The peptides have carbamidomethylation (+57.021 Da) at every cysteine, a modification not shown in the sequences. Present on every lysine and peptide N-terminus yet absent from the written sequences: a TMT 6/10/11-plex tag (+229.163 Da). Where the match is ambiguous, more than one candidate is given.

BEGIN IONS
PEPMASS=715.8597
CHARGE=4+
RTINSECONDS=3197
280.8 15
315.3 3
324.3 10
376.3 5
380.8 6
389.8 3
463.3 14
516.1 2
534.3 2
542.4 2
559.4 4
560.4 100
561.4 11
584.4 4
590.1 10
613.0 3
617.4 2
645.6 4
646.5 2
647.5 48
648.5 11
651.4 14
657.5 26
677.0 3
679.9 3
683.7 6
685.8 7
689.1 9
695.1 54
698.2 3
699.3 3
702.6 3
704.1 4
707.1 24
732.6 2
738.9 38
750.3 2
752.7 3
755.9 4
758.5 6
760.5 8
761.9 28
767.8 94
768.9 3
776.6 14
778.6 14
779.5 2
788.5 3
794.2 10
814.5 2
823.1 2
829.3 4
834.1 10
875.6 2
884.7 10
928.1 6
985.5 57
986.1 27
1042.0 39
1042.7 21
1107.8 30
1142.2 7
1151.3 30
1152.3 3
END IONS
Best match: STQIENQHQGAQDTSDLMSPSK
Posterior probability: 0.99
Alternatives: none close
Formula: C112[13C]8H196N32[15N]2O44S | Error: +0.8 ppm | Matched intensity: 49% | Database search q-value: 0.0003 | Protein: Integrator complex subunit 10 (INTS10, Q9NVR2) | Protein's organism: Homo sapiens | Observed mass: 2859.410 Da | Order taken from the database: S1-E5, N6-H8, Q9-G10, A11-Q12
Peak annotations:
  280.8 y3(2+)
  324.3 y4(2+)
  376.3 y1
  389.8 y5(2+)
  463.3 y2
  542.4 y3-H2O
  560.4 y3
  561.4 y3+i
  584.4 b8(2+)
  647.5 y4
  677.0 b10(2+)
  760.5 y5-H2O or a5
  776.6 b12(2+)
  778.6 y5
  779.5 y5+i
  788.5 b5
  834.1 b13(2+)
  884.7 b14(2+)
  928.1 b15(2+)
  985.5 b16(2+)
  1042.0 b17(2+)
  1107.8 b18(2+)
  1151.3 b19(2+)

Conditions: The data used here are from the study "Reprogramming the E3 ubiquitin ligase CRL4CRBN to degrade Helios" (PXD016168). Organism of origin: Homo sapiens. Sample details: run type: fraction series; strain: Jurkat; material: cells; health: T-cell acute lymphoblastic leukemia cell line; time: 4 hours; tmt channels: vehicle (DMSO) x3, ALV1 1 µM, ALV2 1 µM; fraction: 13. The peptides result from digestion with trypsin. Which instrument and fragmentation? Orbitrap Fusion Lumos and CID. Fragment m/z values are accurate only to about 0.5.